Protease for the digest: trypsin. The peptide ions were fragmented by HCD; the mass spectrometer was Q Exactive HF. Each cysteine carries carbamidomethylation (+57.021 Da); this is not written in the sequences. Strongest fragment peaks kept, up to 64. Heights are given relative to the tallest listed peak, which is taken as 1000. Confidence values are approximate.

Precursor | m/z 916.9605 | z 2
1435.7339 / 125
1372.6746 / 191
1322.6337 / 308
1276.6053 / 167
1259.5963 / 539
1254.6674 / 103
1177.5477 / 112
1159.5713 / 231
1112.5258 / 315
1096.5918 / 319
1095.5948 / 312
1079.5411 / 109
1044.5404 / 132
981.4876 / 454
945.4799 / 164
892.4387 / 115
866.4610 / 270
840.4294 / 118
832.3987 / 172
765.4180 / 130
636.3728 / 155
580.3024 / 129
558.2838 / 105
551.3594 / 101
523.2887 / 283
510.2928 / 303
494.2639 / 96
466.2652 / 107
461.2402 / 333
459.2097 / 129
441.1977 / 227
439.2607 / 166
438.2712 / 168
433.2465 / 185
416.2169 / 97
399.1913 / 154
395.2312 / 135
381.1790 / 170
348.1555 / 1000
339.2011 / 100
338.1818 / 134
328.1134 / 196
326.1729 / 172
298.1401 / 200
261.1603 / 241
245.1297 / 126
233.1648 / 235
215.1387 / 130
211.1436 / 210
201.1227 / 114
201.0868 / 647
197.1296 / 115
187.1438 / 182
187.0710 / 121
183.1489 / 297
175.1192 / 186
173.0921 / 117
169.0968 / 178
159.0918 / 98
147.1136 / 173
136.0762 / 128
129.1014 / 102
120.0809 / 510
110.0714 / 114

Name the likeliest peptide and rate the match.
AEFLIFMN(+0.98)TELGAFTK (confident)

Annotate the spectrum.
b3 at 348.1555 | b2 at 201.0868 | y11 at 1259.5963 | imm. F at 120.0809 | y9 at 981.4876 | b4 at 461.2402 | y10 at 1112.5258 | y5 at 523.2887 | y8 at 866.4610 | FL internal at 261.1603 | FL-CO internal at 233.1648 | y12 at 1372.6746 | a4 at 433.2465 | y1 at 147.1136 | y6 at 636.3728 | y3 at 395.2312 | y7 at 765.4180 | N(+0.98)TEL internal at 459.2097 | a2 at 173.0921 | y4 at 466.2652 | y1-H2O at 129.1014

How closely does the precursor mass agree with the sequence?
Taking 916.9606 as the calculated m/z, the error equals -0.1 ppm.

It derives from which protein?
Protein S100 (S100A11, A0ABI0NLF3), residues 76 to 91.